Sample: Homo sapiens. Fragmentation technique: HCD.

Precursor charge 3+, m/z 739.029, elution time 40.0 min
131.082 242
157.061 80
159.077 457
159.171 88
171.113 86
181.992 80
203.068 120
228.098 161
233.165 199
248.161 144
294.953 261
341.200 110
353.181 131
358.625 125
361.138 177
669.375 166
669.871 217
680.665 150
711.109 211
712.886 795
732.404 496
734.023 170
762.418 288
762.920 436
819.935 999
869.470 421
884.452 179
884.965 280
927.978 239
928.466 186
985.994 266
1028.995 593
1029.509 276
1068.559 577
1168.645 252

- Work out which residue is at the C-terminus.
  The residue is arginine (R).

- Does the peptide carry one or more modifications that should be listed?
  None to report.

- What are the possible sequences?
  ASSDSEDVSAVVAQHSLTQQR [0.99]

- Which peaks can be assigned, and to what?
  131.082 -> a2 | 159.077 -> b2 | 171.113 -> internal AV | 203.068 -> internal SD | 228.098 -> b3-H2O | 361.138 -> b4 | 669.375 -> y12++ | 712.886 -> y13++ | 732.404 -> y6 | 762.418 -> y14++ | 762.920 -> y14++ 13C | 819.935 -> y15++ | 869.470 -> y7 | 884.452 -> y16++ | 927.978 -> y17++ | 1028.995 -> y19++ | 1068.559 -> y9

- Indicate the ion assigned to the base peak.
  m/z 819.935: y15++, the last 15 residues (DVSAVVAQHSLTQQR), charge 2+.

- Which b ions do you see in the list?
  b2 and b4.